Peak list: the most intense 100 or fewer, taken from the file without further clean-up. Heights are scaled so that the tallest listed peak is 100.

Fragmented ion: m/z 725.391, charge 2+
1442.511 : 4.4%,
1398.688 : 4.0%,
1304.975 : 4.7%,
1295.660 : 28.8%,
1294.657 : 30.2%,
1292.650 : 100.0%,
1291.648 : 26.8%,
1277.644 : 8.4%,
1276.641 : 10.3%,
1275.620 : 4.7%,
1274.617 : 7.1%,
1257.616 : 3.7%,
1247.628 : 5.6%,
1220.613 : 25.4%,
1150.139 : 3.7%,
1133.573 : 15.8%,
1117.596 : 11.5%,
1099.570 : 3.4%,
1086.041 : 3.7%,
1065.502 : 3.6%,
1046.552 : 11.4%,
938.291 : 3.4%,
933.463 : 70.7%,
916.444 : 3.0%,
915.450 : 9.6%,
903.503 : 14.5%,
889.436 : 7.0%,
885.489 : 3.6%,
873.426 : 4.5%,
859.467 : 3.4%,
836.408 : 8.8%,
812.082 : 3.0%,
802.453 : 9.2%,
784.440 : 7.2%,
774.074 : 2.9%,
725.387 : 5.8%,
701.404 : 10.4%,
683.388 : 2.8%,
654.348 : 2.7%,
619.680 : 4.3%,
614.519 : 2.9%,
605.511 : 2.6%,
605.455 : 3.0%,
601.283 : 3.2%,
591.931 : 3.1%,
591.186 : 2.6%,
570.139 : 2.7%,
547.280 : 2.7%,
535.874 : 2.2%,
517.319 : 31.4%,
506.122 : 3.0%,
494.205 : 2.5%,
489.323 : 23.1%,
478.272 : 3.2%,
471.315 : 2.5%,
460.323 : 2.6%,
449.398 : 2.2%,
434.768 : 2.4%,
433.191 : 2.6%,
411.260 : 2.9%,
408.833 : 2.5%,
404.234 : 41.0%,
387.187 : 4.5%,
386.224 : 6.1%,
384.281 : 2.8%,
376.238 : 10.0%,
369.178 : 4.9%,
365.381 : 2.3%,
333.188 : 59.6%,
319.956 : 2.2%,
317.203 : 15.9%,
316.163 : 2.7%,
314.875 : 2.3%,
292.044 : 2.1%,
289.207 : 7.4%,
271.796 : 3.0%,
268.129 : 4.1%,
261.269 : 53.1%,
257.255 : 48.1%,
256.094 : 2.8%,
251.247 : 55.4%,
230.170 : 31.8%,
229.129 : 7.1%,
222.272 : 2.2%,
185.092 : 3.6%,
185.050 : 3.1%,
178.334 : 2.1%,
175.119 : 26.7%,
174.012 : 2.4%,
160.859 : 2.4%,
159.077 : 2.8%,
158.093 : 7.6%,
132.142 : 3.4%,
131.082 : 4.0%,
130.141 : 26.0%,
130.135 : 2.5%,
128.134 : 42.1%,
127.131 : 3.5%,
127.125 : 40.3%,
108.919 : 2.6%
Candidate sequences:
- [+229.1629]-SSLPSTTVDSAR: 0.99
Elemental formula: C57[13C]4H105N16[15N]O23
Calculated monoisotopic mass: 1448.7674 Da
Bond coverage: 9 of 11
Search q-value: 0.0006
Source protein: 26S proteasome non-ATPase regulatory subunit 2 (MGAL_10B074769, A0A8B6HPY9)
Measured neutral mass: 1448.767 Da
Order not fixed by the main ion series: V8-D9, S10-A11
Peak assignments:
127.125 reporter ion
127.131 reporter ion
128.134 reporter ion
130.135 reporter ion
130.141 reporter ion
131.082 int SA-28
158.093 y1-17
159.077 int SA
175.119 y1
185.092 int PS
229.129 y2-17
230.170 tag ion
289.207 a1
316.163 y3-17
317.203 b1
333.188 y3
376.238 a2
386.224 b2-18
387.187 int PSTT
404.234 b2
489.323 a3
517.319 b3
547.280 y5
601.283 int PSTTVD
683.388 b5-18
701.404 b5
725.387 parent^2
784.440 b6-18
802.453 b6
836.408 y8
885.489 b7-18
903.503 b7
915.450 y9-18
933.463 y9
1046.552 y10
1117.596 b9
1133.573 y11

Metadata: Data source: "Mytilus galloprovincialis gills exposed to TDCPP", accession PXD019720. The sample was sourced from Mytilus galloprovincialis. Sample conditions: run type: fraction series; material: gills; mixed conditions: control, solvent control (acetone) and TDCPP 10 µg/L at 7 and 28 days; extract: high pH reversed-phase peptide fraction; fraction: fraction 3. Digested with trypsin. The instrument in this experiment was LTQ Orbitrap Elite.